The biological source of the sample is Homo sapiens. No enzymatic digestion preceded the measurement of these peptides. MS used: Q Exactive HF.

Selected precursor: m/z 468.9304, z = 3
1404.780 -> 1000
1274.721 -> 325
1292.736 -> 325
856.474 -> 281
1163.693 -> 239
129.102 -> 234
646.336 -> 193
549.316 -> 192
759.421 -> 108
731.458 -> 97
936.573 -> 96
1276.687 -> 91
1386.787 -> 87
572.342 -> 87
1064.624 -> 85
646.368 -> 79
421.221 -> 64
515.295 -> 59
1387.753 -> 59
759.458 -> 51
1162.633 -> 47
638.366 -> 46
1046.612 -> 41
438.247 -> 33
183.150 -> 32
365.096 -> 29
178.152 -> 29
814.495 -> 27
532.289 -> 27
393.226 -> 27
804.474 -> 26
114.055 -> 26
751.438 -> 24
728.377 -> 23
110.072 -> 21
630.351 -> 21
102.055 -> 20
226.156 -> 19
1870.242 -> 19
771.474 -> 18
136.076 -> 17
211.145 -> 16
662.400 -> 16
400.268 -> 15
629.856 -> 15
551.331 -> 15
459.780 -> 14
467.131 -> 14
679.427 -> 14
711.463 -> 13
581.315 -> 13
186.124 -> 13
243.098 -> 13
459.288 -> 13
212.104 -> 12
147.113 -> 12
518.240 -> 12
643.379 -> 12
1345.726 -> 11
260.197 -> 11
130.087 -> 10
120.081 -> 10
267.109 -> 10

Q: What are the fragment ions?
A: 147.113 is y1 +K; 400.268 is y3 +RP; 515.295 is y4 +D; 646.336 is y5 +M; 759.421 is y6 +L; 856.474 is y7 +P; 421.221 is b3 +RTY; 549.316 is b4 +K; 646.368 is b5 +P; 759.458 is b6 +L; 581.315 is b9^2+ +MDR; 129.102 is y1-H2O; 130.087 is y1-NH3; 226.156 is y2-H2O; 532.289 is b4-NH3; 393.226 is a3; 731.458 is a6; 1404.780 is parent; 136.076 is imm. Y

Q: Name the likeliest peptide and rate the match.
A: RTYKPLMDRPK
Conf.: near certain, 99%

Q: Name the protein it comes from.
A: tRNA pseudouridine(38/39) synthase (PUS3, Q9BZE2), residues 409 to 419.

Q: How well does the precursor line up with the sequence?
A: The m/z calculates to 468.9309, so the error is -1.0 ppm.

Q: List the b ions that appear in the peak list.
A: b3, b4, b5, b6 and b9.

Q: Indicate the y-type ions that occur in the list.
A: y1, y3, y4, y5, y6 and y7.